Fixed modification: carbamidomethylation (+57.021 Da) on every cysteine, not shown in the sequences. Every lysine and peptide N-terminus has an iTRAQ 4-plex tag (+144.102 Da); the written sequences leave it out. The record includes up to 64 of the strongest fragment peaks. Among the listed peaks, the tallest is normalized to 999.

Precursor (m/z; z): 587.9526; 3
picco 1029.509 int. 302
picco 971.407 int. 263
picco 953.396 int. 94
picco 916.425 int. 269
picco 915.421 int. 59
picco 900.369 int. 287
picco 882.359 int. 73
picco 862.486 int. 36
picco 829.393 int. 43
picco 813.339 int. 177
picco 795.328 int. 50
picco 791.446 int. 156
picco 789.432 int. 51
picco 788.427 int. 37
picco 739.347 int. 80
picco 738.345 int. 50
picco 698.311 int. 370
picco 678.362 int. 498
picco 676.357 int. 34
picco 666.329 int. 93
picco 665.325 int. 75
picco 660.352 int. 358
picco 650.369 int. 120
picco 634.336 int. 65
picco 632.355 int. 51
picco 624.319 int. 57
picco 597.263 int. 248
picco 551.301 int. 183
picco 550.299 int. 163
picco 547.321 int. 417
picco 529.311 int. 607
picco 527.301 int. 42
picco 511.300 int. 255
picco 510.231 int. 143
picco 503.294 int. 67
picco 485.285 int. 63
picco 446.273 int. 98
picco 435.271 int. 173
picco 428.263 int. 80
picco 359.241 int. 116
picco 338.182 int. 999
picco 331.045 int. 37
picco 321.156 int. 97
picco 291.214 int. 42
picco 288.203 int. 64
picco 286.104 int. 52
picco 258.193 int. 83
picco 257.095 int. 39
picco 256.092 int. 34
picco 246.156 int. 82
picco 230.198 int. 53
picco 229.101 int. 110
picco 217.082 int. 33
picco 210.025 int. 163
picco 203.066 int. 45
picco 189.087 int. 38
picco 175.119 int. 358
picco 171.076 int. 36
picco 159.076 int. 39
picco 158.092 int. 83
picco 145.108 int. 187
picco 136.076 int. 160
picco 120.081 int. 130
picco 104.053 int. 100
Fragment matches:
ion	m/z
y1	175.12
y2	338.18
y4	510.23
y5	597.26
y6	698.31
y7	813.34
y8	900.37
y9	971.41
b1	246.16
b2	359.24
b3	446.27
b4	547.32
b5	678.36
b6	791.45
b7	862.49
y1-17	158.09
y2-17	321.16
y7-18	795.33
y8-18	882.36
y9-18	953.40
b3-18	428.26
b4-18	529.31
b5-18	660.35
a5	650.37
internal AS	159.08
internal ST-18	171.08
internal ST	189.09
internal SD	203.07
internal DT	217.08
immonium M	104.05
immonium Y	136.08
cleaved tag	145.11
Peptide candidates:
* TLSTMIASDTSGDYR	almost certain, 99%
Formula: C70[13C]3H120N19[15N]O28S
Monoisotopic mass: 1760.8373 Da
Matched intensity: 68%
Cleavages seen: 13 of 14
Protein match: Annexin A7 (Anxa7, Q07076)
Protein positions: 440-454

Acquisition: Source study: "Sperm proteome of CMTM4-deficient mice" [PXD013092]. Derived from Mus musculus. Sample conditions: material: sperm; itraq mix: Cmtm4 knockout and wild type. Protease: trypsin. Instrument used: Q Exactive.